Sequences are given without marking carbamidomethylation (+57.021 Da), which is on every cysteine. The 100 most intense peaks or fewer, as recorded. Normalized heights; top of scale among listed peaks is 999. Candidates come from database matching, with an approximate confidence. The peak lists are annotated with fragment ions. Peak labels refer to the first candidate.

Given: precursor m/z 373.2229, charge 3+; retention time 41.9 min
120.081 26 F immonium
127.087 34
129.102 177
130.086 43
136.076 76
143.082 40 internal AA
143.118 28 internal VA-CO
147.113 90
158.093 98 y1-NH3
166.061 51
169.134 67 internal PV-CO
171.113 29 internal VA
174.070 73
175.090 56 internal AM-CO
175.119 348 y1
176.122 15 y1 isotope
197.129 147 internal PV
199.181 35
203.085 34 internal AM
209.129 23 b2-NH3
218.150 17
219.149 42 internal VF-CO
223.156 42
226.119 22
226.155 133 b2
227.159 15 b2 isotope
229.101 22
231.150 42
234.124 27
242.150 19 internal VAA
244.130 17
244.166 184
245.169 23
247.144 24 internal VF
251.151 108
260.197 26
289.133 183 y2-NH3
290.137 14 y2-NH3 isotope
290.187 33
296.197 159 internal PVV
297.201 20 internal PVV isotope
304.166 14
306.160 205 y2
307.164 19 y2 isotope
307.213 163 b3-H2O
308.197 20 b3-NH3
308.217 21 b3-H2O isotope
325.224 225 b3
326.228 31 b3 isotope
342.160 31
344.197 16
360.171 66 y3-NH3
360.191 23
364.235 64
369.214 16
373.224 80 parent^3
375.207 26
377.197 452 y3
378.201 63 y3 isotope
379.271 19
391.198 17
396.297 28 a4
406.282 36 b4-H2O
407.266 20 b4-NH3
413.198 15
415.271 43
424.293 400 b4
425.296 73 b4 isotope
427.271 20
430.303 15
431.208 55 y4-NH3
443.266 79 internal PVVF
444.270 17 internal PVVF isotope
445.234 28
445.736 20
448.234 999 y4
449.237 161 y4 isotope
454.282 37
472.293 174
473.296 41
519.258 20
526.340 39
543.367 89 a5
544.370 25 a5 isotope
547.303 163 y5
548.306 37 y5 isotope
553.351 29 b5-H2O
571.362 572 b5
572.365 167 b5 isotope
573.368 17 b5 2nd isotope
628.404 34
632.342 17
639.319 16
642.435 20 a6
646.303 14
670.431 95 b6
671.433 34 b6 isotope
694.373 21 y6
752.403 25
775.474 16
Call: KPVVFVAAMR
Assignment confidence: 0.99
Close rivals: none
Modifications: none
Molecular formula: C52H88N14O11S
Calculated monoisotopic mass: 1116.6478 Da
Error: -0.8 ppm
Share of listed intensity explained: 76%
Bonds covered: 8 of 9
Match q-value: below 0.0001
Measured neutral mass: 1116.647 Da

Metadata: Species in the dataset: Sulfurospirillum multivorans and Sulfurospirillum cavolei NBRC 109482. Experimental condition: material: cells; extract: crude extract, short SDS gel cleanup. Digestion enzyme: trypsin. Which instrument and fragmentation? Orbitrap Fusion and HCD.